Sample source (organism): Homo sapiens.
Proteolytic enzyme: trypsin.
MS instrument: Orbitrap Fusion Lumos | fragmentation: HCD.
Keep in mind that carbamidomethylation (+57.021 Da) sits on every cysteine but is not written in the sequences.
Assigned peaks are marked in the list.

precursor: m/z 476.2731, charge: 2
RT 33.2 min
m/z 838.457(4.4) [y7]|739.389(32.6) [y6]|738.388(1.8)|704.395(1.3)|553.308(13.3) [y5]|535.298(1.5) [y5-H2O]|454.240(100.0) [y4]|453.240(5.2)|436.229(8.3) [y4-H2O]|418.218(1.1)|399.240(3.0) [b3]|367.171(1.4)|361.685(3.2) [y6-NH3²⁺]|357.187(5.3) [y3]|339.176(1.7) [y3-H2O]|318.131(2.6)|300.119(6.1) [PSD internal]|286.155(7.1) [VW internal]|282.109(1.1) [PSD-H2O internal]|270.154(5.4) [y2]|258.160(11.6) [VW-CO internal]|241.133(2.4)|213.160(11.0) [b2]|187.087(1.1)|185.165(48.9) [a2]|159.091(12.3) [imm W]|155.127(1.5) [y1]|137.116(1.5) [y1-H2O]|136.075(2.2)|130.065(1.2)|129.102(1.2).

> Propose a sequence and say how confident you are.
LVWVPSDK[Label:13C(6)15N(2)] - 0.99

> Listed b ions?
b2 and b3.

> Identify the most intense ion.
It is y4 at m/z 454.240: the last 4 residues (PSDK), charge 1+.

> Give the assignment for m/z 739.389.
The ion y6 gives the peak at m/z 739.389; it corresponds to the last 6 residues (WVPSDK), charge 1+.